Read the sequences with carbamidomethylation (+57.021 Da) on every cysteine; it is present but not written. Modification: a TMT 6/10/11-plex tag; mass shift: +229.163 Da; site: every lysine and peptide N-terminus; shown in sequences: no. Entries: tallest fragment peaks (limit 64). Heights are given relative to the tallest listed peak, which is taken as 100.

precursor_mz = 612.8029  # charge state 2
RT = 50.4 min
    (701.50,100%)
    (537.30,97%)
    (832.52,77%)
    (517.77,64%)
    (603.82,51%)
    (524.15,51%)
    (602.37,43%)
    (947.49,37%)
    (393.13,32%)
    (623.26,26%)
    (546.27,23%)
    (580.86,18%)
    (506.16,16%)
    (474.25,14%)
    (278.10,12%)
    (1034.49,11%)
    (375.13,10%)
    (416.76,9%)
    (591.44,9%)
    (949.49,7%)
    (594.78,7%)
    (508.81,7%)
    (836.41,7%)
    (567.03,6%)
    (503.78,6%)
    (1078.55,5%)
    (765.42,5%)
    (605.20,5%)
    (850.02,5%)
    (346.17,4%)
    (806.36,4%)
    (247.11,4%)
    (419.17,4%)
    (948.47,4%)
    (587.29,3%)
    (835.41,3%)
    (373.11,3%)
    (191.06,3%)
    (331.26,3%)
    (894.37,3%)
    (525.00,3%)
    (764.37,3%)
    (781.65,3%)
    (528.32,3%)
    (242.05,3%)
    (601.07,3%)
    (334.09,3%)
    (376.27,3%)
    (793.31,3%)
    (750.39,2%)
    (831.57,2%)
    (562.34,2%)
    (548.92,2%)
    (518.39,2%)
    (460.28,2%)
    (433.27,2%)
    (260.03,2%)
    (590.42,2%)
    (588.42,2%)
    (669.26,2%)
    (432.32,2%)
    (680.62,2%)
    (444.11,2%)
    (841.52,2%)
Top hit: TTGIVMDSGD (0.99)
Calculated mass: 1223.5907 Da | Error: +0.5 ppm | Share of listed intensity explained: 58% | Neutral mass: 1223.591 Da | Termini: one end was not made by the enzyme
Marked peaks: y(2) at 191.06, y(3)-H2O at 260.03, y(3) at 278.10, b(1) at 331.26, y(4)-H2O at 375.13, y(4)-H2O iso1 at 376.27, y(4) at 393.13, b(2) at 432.32, y(5)-H2O at 506.16, y(5) at 524.15, y(5) iso1 at 525.00, b(4) at 602.37, parent-H2O++ at 603.82, y(6)-H2O at 605.20, y(6) at 623.26, b(5) at 701.50, y(8) at 793.31, b(6) at 832.52, y(9) at 894.37, b(7) at 947.49, b(7) iso1 at 948.47, b(8) at 1034.49

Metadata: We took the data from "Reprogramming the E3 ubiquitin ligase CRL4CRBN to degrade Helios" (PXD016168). Organism of origin: Homo sapiens. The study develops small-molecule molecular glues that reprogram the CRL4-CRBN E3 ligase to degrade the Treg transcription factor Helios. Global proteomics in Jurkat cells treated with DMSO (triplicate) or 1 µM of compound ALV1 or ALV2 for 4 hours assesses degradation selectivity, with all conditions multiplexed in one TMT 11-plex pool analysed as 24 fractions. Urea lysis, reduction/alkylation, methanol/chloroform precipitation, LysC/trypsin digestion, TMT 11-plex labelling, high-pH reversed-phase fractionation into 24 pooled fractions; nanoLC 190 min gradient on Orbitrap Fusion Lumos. The sample: run type: fraction series; strain: Jurkat; material: cells; health: T-cell acute lymphoblastic leukemia cell line; time: 4 hours; tmt channels: vehicle (DMSO) x3, ALV1 1 µM, ALV2 1 µM; fraction: 6. Proteins were digested with trypsin. The mass spectrometer used was Orbitrap Fusion Lumos, with CID as the fragmentation method. MS2 resolution: low (0.5 m/z tolerance).